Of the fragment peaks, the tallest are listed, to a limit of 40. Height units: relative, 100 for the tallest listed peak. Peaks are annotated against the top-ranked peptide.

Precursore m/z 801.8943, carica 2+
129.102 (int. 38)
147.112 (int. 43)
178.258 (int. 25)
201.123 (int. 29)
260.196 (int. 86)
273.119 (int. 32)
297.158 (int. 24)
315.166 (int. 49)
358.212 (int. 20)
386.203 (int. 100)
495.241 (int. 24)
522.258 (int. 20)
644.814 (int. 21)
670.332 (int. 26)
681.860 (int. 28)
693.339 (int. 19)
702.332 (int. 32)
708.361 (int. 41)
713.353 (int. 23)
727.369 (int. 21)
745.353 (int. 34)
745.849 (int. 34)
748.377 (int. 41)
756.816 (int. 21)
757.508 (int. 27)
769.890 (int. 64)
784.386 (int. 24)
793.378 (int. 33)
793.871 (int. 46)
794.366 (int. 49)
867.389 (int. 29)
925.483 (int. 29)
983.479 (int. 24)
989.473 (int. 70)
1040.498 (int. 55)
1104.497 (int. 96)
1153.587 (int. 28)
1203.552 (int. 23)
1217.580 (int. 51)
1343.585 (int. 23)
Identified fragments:
- 129.102: y_1-H2O
- 147.112: y_1
- 201.123: b_2
- 260.196: y_2
- 273.119: internal-SNA
- 297.158: b_3-H2O
- 315.166: b_3
- 386.203: b_4
- 495.241: y_9²⁺
- 522.258: y_4
- 644.814: y_12²⁺
- 708.361: y_6
- 713.353: y_14-CH4SO²⁺
- 745.353: y_14²⁺
- 745.849: y_14²⁺ isotope
- 769.890: prec-CH4SO²⁺
- 793.378: prec-NH3²⁺
- 989.473: y_9
- 1040.498: y_10-CH4SO
- 1104.497: y_10
- 1153.587: y_11-CH4SO
- 1217.580: y_11
- 1343.585: b_13
Assignment: ISNALDGSHSVM[Oxidation]DLK
Match confidence: secure, 99%
Alternative assignments: -
Explained intensity: 68%; Bonds covered: 10 of 14; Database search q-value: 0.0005; Observed mass: 1601.774 Da; Order taken from the database: G7-H9, S10-V11, M12-D13

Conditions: Conditions of this sample: organism: Saccharomyces cerevisiae. The proteins had been digested by trypsin. Fragmentation technique: HCD.